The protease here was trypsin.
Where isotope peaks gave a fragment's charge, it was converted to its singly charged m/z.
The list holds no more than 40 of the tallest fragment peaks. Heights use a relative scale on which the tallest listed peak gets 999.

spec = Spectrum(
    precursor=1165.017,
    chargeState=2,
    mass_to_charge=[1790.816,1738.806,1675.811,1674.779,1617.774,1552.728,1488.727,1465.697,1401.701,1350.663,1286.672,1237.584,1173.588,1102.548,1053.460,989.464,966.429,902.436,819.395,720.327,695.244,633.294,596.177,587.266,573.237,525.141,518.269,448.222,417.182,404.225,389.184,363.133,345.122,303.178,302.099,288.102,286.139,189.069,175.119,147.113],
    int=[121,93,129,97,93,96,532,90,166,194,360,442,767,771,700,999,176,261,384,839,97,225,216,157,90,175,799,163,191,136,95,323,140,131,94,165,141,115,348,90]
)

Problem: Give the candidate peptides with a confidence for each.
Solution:
* SSMGLDGESDLALSM[+15.9949]VSDNTQR (very high)

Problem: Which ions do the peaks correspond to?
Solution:
989.464,y9-CH4SO
720.327,y6
518.269,y4
1102.548,y10-CH4SO
1173.588,y11-CH4SO
1053.460,y9
1488.727,y14-CH4SO
1237.584,y11
819.395,y7
1286.672,y12-CH4SO
175.119,y1
363.133,b4
902.436,y8-CH4SO
633.294,y5
1350.663,y12
417.182,internal-MGLD
966.429,y8
1401.701,y13-CH4SO
288.102,b3-H2O
286.139,internal-GLD
345.122,b4-H2O
404.225,y3
303.178,y2
189.069,internal-MG
1552.728,y14
389.184,internal-SMGL
302.099,internal-DGE
1738.806,y16
1617.774,y15-CH4SO
1465.697,y13
573.237,b6-H2O